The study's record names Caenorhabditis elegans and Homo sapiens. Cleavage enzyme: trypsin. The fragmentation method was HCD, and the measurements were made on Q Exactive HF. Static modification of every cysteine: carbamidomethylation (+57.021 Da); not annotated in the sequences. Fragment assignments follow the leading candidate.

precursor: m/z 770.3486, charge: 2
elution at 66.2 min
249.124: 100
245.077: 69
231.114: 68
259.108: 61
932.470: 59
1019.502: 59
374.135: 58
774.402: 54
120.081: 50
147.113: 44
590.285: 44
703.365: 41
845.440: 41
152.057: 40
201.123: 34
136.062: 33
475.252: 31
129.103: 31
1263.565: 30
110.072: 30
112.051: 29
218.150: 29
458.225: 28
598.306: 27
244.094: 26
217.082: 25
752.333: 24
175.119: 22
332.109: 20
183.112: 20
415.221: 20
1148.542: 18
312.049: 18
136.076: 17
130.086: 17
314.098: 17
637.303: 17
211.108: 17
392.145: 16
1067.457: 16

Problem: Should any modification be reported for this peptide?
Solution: No, none.

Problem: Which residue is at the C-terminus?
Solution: The residue is lysine (K).

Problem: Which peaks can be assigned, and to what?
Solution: {"y1 +K": 147.113, "y2 +A": 218.150, "y4 +QE": 475.252, "y5 +D": 590.285, "y6 +L": 703.365, "y7 +A": 774.402, "y8 +A": 845.440, "y9 +S": 932.470, "y10 +S": 1019.502, "y11 +E": 1148.542, "y12 +D": 1263.565, "b3 +EFD": 392.145, "y1-H2O": 129.103, "y1-NH3": 130.086, "y2-NH3": 201.123, "y4-NH3": 458.225, "b2-H2O": 259.108, "b3-H2O": 374.135, "a2": 249.124, "internal ES": 217.082, "internal DQ": 244.094, "internal DE": 245.077, "internal DES-H2O": 314.098, "internal DES": 332.109, "imm(F)": 120.081}

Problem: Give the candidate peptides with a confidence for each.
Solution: EFDESSAALDQEAK (99%)

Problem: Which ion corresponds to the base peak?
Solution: The signal at m/z 249.124 is annotated a2: the first 2 residues (EF), charge 1+, minus CO.

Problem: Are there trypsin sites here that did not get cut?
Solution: It has none.

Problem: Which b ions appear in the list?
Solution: b3.